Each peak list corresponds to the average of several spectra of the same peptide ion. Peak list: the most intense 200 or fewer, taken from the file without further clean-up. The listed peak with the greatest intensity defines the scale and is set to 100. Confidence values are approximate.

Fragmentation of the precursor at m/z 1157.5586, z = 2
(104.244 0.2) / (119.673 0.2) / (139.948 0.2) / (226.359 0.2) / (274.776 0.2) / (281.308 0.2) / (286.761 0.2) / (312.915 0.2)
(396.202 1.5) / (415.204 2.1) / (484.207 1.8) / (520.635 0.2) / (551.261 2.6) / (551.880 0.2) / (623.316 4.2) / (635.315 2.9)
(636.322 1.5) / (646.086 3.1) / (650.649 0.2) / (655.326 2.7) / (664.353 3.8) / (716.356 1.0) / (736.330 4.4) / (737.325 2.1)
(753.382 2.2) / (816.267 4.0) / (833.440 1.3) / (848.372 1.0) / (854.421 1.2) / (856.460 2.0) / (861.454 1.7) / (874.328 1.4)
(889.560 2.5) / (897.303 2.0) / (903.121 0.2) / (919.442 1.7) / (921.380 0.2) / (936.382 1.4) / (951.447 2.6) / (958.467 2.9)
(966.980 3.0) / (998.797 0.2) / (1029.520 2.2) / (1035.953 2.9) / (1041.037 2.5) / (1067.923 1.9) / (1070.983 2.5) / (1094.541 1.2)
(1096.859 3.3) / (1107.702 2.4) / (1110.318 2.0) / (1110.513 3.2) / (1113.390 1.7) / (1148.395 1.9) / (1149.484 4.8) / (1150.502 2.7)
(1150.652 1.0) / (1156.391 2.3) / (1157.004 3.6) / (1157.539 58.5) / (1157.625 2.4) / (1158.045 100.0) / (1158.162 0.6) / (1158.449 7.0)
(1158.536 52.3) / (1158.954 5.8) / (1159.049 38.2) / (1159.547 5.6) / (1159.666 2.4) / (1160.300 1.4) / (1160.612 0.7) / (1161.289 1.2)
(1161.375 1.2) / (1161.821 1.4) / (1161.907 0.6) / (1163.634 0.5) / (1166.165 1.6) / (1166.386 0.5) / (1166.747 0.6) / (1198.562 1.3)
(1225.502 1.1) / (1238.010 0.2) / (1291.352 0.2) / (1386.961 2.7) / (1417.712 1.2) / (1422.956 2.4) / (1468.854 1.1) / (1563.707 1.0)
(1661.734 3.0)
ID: NLWHLSHEGDILEDPANEPK
Certainty: highly likely, 90%
Modified residues: none
Monoisotopic mass: 2313.1026 Da
Cleavages seen: 5 of 19
Peak identities:
  1158.045 p^2 iso1
  1157.539 p^2
  1158.536 p^2 iso2
  1159.049 p^2 iso3
  664.353 b5
  1035.953 b18^2
  655.326 y6
  551.261 b4
  396.202 b3-H2O
  1563.707 y14

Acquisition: The biological material was derived from Zea mays. Tandem mass spectra were obtained by CID.